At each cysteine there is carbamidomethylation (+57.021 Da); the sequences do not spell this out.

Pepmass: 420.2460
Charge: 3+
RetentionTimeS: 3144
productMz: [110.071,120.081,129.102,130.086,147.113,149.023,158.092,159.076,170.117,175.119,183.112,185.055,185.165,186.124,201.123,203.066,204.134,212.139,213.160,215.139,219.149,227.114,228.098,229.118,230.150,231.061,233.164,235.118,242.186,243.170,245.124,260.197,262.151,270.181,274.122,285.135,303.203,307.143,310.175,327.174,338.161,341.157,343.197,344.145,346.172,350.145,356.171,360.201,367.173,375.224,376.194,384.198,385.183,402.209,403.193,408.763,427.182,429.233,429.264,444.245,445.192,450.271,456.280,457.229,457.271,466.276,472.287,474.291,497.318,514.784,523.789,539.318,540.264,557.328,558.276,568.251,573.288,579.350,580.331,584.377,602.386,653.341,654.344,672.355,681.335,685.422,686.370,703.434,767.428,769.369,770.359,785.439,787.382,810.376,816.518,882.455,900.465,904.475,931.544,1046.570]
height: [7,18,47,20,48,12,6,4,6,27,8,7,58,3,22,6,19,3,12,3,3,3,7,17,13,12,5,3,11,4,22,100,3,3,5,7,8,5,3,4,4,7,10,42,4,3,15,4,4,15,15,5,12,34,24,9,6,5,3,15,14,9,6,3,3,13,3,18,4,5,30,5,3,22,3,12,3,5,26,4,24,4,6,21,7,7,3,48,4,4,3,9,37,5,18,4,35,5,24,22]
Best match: VLDDLTKVDLK
Probability: 0.99
Mods: none | Monoisotopic mass: 1257.7180 Da | Share of listed intensity explained: 58% | Cleavages seen: 10 of 10 | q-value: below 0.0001 | Protein match: E3 ubiquitin-protein ligase listerin (LTN1, O94822) | Residues: 701-711 | Precursor neutral mass: 1257.716 Da
Annotated peaks: 147.113 [y1 +K], 260.197 [y2 +L], 375.224 [y3 +D], 474.291 [y4 +V], 602.386 [y5 +K], 703.434 [y6 +T], 816.518 [y7 +L], 408.763 [y7^2], 931.544 [y8 +D], 466.276 [y8^2], 1046.570 [y9 +D], 523.789 [y9^2], 580.331 [y10^2 +L], 213.160 [b2 +VL], 785.439 [b7], 129.102 [y1-H2O], 130.086 [y1-NH3], 242.186 [y2-H2O], 243.170 [y2-NH3], 456.280 [y4-H2O], 584.377 [y5-H2O], 685.422 [y6-H2O], 514.784 [y9-H2O^2], 310.175 [b3-H2O], 767.428 [b7-H2O], 185.165 [a2], 201.123 [internal LD-CO], 203.066 [internal DD-CO], 212.139 [internal TK-H2O], 215.139 [internal LT], 229.118 [internal LD], 230.150 [internal TK], 231.061 [internal DD], 343.197 [internal KVD], 344.145 [internal LDD], 444.245 [internal TKVD], 445.192 [internal DDLT], 457.229 [internal LDDL]

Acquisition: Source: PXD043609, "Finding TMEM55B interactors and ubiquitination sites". Sample: Homo sapiens. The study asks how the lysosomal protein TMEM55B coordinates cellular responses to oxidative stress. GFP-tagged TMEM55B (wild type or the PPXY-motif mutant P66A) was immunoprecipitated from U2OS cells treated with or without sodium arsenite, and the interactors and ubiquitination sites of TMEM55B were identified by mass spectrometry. Experimental condition: strain: U2OS; material: cells; genotype: overexpression of TMEM55B-GFP; extract: GFP immunoprecipitation, gel bands. The peptides come from proteins digested with trypsin. Instrument used: Orbitrap Fusion Lumos. Fragmentation used: HCD.